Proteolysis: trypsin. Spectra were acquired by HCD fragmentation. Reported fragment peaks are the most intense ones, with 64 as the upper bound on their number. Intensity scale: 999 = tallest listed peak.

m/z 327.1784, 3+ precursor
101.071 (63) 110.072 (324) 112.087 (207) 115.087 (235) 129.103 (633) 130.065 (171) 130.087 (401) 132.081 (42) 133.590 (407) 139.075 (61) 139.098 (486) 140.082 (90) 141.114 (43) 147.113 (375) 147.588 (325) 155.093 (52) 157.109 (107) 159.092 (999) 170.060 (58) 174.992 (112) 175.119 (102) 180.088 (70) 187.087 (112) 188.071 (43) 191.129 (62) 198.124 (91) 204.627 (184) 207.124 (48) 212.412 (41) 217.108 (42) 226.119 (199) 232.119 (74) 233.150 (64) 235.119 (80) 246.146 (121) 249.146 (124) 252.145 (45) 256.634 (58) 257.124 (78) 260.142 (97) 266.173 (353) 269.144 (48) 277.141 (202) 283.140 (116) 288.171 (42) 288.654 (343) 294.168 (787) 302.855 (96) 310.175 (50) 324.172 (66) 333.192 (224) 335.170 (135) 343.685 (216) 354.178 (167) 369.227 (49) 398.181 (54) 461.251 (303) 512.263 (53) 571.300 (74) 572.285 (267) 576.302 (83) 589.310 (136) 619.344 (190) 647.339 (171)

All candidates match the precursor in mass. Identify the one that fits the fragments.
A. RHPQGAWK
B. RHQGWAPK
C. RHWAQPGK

A; RHPQGAWK.

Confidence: 99%
Identified fragments: W immonium = 159.092; b2 = 294.168; y1-H2O = 129.103; y1-NH3 = 130.087; y1 = 147.113; a2 = 266.173; b5++ = 288.654; b2++ = 147.588; H immonium = 110.072; y4 = 461.251; y5-NH3 = 572.285; y2 = 333.192; y6++ = 343.685; R-NH3 immonium = 112.087; b2-NH3 = 277.141; int(PQ) = 226.119; a6 = 619.344; b6 = 647.339; int(PQGA) = 354.178; y5 = 589.310; y6-NH3++ = 335.170; int(PQG) = 283.140; b4++ = 260.142; int(PQ-CO) = 198.124; b5 = 576.302; int(HP) = 235.119; int(QGA) = 257.124; b6++ = 324.172; Q immonium = 101.071; b2-NH3++ = 139.075; int(HP-CO) = 207.124